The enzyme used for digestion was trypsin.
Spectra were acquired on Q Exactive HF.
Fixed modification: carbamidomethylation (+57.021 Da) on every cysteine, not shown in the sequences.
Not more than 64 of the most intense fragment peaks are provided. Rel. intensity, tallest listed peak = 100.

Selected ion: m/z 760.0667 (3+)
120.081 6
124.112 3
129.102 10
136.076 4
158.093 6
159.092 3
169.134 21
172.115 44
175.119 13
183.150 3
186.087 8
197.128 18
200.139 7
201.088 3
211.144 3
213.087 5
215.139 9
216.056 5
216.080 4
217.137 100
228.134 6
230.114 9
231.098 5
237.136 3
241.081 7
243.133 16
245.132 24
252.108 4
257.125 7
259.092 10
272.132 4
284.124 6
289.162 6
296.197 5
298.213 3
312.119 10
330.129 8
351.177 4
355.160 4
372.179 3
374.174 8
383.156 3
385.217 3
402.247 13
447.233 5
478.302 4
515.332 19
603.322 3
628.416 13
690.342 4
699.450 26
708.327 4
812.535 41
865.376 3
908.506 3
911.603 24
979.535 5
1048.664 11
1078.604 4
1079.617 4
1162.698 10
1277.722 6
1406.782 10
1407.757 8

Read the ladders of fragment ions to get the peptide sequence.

The precursor m/z of 760.0667 at charge 3+ translates to a neutral mass of 2277.178 Da.

y ions: C-terminus first, starting mass water plus a proton (19.018):
y1 175.119: +156.101 = R
y2 289.162: +114.043 = N
y3 402.247: +113.085 = L/I
y4 515.332: +113.085 = L/I
y5 628.416: +113.084 = L/I
y6 699.450: +71.034 = A
y7 812.535: +113.085 = L/I
y8 911.603: +99.068 = V
y9 1048.664: +137.061 = H
y10 1162.698: +114.034 = N
y11 1277.722: +115.024 = D
y12 1406.782: +129.060 = E
From the last y ion up to MH+: 871.40 = a gap that this step does not resolve

In the b series, reading runs from the N-terminus and begins at a proton (1.007):
b2 245.132: +244.125 = a gap that may be F + P, or L/I + M (this step gives no order)
b3 374.174: +129.042 = E

b 374.174 plus y 1406.782 differs from the neutral mass plus two protons by 498.24 = a gap that this step does not resolve

Putting the steps together: [244.125 Da]E[498.24 Da]EDNHVLALLLNR. This is not a full sequence. Any L could be I.

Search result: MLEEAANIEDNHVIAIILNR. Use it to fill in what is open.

244.125: ML, 244.125 by calculation
498.24: EAANI, 498.244 by calculation
Whole peptide: calculated 2277.179 Da, measured 2277.178.

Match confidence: secure, 99%
Assignments:
  158.093 y1-NH3+
  175.119 y1+
  186.087 int. AN
  200.139 int. NI-CO
  201.088 int. EA
  215.139 int. LE-CO
  217.137 a2+
  228.134 int. NI
  231.098 int. EE-CO
  237.136 int. HV
  241.081 int. EE-H2O
  243.133 int. LE
  245.132 b2+
  252.108 int. NH
  257.125 int. AAN
  259.092 int. EE
  272.132 y2-NH3+
  289.162 y2+
  298.213 int. IAI
  312.119 int. EEA-H2O
  330.129 int. EEA
  351.177 int. NHV
  372.179 int. LEE
  374.174 b3+
  385.217 y3-NH3+
  402.247 y3+
  515.332 y4+
  628.416 y5+
  699.450 y6+
  812.535 y7+
  911.603 y8+
  1048.664 y9+
  1162.698 y10+
  1277.722 y11+
  1406.782 y12+